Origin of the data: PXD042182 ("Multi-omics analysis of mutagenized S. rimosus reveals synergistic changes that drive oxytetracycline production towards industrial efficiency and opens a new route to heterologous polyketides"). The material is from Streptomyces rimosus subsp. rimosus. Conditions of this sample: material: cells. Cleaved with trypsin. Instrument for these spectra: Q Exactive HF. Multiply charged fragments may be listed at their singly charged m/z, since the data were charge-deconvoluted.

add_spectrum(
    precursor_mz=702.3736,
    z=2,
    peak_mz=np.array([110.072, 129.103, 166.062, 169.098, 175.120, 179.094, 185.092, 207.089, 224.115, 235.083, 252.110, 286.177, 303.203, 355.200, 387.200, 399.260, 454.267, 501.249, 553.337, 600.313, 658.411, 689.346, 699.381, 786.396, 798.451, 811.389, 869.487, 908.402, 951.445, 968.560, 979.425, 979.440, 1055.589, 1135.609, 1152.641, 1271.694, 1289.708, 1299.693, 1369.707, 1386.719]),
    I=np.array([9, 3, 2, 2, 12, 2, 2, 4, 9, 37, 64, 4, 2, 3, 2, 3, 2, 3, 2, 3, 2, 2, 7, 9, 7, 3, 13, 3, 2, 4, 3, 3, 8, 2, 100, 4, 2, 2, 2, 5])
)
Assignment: NHPSVAVVVNPDR
Est. probability: 99%
PTMs: none
Formula: C60H98N20O19
Mass error: +0.7 ppm
Intensity explained: 83%
Measured neutral mass: 1402.733 Da
Assigned peaks: 110.072 -> imm(H), 175.120 -> y1, 185.092 -> int(PS), 224.115 -> a2, 235.083 -> b2-NH3, 252.110 -> b2, 355.200 -> int(PSVA), 387.200 -> y3, 454.267 -> int(PSVAV), 501.249 -> y4, 553.337 -> int(PSVAVV), 600.313 -> y5, 699.381 -> y6, 798.451 -> y7, 869.487 -> y8, 968.560 -> y9, 1055.589 -> y10, 1135.609 -> y11-NH3, 1152.641 -> y11, 1271.694 -> y12-H2O, 1289.708 -> y12